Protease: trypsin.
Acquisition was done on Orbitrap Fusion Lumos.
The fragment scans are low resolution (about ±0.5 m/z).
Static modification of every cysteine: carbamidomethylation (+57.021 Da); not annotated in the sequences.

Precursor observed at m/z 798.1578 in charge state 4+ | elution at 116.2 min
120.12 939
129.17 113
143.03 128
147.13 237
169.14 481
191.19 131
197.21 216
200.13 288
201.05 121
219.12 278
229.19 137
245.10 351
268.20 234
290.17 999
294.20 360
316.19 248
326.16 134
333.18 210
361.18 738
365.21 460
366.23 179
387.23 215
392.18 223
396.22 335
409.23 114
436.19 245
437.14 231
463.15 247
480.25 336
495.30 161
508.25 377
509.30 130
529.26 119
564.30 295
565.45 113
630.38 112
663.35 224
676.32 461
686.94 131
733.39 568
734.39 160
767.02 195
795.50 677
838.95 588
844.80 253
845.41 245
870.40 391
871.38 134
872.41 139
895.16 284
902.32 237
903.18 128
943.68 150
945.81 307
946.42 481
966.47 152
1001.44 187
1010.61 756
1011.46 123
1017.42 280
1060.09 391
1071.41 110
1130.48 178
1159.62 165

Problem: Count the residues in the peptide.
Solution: Residue count: 30.

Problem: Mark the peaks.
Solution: 147.13 y1 +K, 294.20 y2 +F, 365.21 y3 +A, 733.39 y7, 870.40 y8 +H, 1017.42 y9 +F, 1130.48 y10 +L, 630.38 y11++ +E, 686.94 y12++ +L, 767.02 y13++ +C, 795.50 y14++ +G, 844.80 y15++ +V, 902.32 y16++ +D, 946.42 y17++ +S, 1010.61 y18++ +E, 1060.09 y19++ +V, 1159.62 y21++ +AQ, 838.95 y23+++ +PV, 143.03 b2 +AA, 290.17 b3 +F, 361.18 b4 +A, 508.25 b5 +F, 872.41 b9, 1071.41 b11 +AQ, 966.47 b19++, 129.17 y1-H2O, 1001.44 y18-H2O++, 333.18 a4, 480.25 a5, 676.32 b7 or y6, 120.12 imm F, 509.30 b5 isotope, 734.39 y7 isotope, 871.38 y8 isotope

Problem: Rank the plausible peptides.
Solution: AAFAFPAPVAQVESDVGCLELFHGPTLAFK
Reliability: confident, 99%
Alternative assignments: none close

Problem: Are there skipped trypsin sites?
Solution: No, none.